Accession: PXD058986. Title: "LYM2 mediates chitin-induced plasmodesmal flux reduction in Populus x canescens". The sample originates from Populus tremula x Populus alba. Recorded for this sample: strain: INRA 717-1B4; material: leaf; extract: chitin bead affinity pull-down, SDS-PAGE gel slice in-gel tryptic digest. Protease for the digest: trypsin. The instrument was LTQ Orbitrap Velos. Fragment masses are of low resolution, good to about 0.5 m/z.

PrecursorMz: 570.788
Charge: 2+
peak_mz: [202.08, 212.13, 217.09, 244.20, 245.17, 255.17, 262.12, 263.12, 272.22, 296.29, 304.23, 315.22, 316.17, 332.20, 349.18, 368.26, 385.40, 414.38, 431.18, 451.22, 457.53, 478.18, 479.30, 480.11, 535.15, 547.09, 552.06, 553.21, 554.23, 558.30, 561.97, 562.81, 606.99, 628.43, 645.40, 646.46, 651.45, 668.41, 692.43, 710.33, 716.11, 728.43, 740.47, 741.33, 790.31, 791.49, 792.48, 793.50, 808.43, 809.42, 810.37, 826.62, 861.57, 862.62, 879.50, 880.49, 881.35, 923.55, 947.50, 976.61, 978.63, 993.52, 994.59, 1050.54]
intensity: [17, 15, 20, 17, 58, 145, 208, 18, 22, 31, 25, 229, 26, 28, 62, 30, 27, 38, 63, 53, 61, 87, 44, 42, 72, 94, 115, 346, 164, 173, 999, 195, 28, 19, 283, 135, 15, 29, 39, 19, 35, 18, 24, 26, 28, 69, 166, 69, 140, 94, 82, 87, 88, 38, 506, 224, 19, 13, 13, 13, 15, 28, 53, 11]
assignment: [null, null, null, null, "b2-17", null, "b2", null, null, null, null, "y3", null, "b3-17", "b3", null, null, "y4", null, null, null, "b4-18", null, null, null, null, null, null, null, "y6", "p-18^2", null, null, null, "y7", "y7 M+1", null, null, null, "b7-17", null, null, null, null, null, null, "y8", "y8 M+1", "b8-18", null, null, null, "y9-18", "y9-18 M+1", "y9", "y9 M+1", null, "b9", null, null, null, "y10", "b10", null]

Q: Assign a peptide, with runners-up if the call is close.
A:
- FNSFSGSVPAK (confident, 99%)

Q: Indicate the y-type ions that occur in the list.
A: y3, y4, y6, y7, y8, y9 and y10.

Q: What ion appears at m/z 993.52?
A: Peak at m/z 993.52, assigned y10: the last 10 residues (NSFSGSVPAK), charge 1+.